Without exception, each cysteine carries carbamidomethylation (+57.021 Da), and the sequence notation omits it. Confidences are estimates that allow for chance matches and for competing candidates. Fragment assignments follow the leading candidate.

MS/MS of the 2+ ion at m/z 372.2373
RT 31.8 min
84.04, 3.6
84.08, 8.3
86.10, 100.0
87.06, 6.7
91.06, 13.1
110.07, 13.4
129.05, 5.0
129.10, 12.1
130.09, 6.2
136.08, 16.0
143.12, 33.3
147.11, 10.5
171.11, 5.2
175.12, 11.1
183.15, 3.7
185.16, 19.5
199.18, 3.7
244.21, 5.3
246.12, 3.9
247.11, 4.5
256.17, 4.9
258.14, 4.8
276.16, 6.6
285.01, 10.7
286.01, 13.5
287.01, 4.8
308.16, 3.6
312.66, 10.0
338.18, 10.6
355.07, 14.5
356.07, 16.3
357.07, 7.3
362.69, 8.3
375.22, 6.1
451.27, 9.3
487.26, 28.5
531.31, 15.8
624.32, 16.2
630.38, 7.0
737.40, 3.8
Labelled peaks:
imm L/I: 86.10
a2: 185.16
y5: 531.31
y1-H2O: 129.10
y1: 147.11
imm K-NH3: 84.08
y6: 630.38
y2: 276.16
y1-NH3: 130.09
y3: 375.22
int. VGV: 256.17
y2-H2O: 258.14
imm E-H2O: 84.04
Top hit: IVGVVEK (0.99)
Modified residues: none; Formula: C34H62N8O10; Precursor mass error: +1.6 ppm; Bond coverage: 5 of 6; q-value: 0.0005; Source protein: Uncharacterized protein (EHI_054520, C4M2I3); Protein positions: 50-56; Species: Entamoeba histolytica; Stretches of unproven order: G3-V4

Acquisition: Sample source (organism): Entamoeba histolytica HM-1:IMSS. Recorded for this sample: strain: HM-1:IMSS; material: trophozoites; genotype: HA-EhRacM overexpression; treatment: DSP crosslinking; medium: BIS medium; extract: anti-HA co-immunoprecipitation eluate. The protease here was trypsin. MS used: Orbitrap Fusion Lumos.